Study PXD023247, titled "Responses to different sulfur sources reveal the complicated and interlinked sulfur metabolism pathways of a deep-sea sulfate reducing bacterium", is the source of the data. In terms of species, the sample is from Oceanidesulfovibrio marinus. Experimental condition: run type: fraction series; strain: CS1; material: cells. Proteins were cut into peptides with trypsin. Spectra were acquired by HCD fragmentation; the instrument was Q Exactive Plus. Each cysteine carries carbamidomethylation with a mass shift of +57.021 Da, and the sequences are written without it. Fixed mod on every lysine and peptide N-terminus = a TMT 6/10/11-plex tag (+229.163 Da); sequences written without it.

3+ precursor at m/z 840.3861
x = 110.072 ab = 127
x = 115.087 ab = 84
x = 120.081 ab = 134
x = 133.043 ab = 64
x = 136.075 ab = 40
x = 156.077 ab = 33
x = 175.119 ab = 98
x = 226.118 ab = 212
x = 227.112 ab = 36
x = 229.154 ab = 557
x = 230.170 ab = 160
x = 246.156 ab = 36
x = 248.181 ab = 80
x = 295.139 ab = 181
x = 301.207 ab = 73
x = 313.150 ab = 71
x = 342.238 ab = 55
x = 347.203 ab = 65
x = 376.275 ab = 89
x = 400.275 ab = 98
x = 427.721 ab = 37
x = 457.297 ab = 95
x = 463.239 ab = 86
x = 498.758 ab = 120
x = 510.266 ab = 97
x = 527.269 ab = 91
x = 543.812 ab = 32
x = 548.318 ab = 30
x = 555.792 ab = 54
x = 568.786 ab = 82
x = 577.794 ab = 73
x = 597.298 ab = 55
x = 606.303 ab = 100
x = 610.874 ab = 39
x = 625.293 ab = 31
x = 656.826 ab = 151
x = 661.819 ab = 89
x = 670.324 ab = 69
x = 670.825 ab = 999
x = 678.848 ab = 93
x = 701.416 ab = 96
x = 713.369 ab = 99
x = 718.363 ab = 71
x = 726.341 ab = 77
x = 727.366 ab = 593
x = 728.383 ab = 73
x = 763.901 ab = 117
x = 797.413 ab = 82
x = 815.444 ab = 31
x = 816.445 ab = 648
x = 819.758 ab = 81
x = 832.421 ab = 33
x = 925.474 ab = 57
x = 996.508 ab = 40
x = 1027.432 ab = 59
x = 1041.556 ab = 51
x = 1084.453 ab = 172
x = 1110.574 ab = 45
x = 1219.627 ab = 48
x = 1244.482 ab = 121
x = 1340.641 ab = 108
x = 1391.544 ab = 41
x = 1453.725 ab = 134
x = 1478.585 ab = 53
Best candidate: AVGPFDPQSFCGGEDTDYTAR 99%
Elemental formula: C106[13C]4H160N27[15N]O38S
Monoisotopic mass: 2518.1274 Da
Share of listed intensity explained: 32%
Backbone bonds with an ion: 16 of 20
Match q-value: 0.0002
Measured neutral mass: 2518.136 Da
Order taken from the database: P4-F5, P7-Q8, G13-D15
Marked peaks: 816.445 b6; 1084.453 y10; 230.170 intact tag; 120.081 immonium F; 1244.482 y11; 400.275 b2; 175.119 y1; 510.266 y4; 701.416 b5; 457.297 b3; 726.341 y6; 301.207 b1; 313.150 y5(2+); 347.203 y3; 133.043 immonium C(cam); 1027.432 y9; 1478.585 y13; 1041.556 b8; 1110.574 b9-18; 1391.544 y12; 136.075 immonium Y; 246.156 y2; 625.293 y5